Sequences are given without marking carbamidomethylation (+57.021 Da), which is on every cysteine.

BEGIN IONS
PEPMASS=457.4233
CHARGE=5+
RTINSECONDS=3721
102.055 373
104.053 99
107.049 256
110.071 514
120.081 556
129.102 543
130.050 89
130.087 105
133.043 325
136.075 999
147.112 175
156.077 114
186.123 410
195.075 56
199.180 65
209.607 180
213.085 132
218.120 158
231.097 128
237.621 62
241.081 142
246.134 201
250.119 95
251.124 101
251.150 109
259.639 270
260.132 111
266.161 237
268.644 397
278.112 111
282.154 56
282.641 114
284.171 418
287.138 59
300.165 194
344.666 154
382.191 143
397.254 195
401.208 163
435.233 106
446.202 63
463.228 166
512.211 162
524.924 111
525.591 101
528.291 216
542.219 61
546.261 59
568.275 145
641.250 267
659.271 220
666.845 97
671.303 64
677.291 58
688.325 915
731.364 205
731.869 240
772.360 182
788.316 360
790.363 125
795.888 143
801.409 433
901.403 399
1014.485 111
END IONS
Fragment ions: imm(E) 102.055; imm(M) 104.053; imm(H) 110.071; imm(F) 120.081; y1-H2O 129.102; y1-NH3 130.087; imm(C(cam)) 133.043; imm(Y) 136.075; y1 147.112; b2 186.123; internal-TE-H2O 213.085; internal-TE 231.097; internal-NY-CO 250.119; internal-LH 251.150; y2-H2O 266.161; internal-NY 278.112; b3-H2O 282.154; b5²⁺ 282.641; y2 284.171; b3 300.165; y5²⁺ 344.666; internal-MLH 382.191; y3 397.254; y6²⁺ 401.208; a4 435.233; b4-NH3 446.202; b4 463.228; y4 528.291; internal-CMLH 542.219; b5-H2O 546.261; y10²⁺ 666.845; y5-NH3 671.303; y5 688.325; y11²⁺ 731.364; y11²⁺ iso1 731.869; y12²⁺ 795.888; y6 801.409
Putative peptide: GKNYTEEEDRFLICMLHK
Confidence: 99%
Alternatives: none
Mods: only the fixed ones
Formula: C99H155N27O31S2
Precursor error: -1.0 ppm
Matched intensity: 67%

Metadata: Organism of origin: Homo sapiens. Sample conditions: extract: whole proteome; method: triplex SILAC (light/medium/heavy), basic reversed-phase fractionation, Q Exactive; silac mix: light lenalidomide 1 uM, medium lenalidomide 10 uM, heavy DMSO; fraction: 09. Protease: trypsin. Dissociation method: HCD.